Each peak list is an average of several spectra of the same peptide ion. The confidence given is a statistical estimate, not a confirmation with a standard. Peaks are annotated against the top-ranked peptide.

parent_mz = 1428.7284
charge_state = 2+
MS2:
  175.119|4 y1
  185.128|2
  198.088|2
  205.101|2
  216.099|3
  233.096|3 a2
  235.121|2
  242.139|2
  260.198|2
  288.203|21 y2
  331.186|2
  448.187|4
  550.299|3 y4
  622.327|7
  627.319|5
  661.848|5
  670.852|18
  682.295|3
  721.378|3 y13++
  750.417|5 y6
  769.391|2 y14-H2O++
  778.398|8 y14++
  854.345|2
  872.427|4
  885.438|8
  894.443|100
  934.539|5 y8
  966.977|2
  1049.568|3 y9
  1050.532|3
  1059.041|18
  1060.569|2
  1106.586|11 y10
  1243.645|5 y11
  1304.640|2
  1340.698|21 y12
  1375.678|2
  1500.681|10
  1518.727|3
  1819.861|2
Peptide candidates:
1. MEAPAVRVAKTM(ox)NTPHGDAITVFDLR, tentative
2. M(ox)EAPAVRVAKTMNTPHGDAITVFDLR, tentative
These differ only in where the modification sits.
From protein: S-ribosylhomocysteine lyase (luxS, P45578) | Location: 14-39 | Species: Escherichia coli

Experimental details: Organism: Escherichia coli. The peptide ions were fragmented by HCD.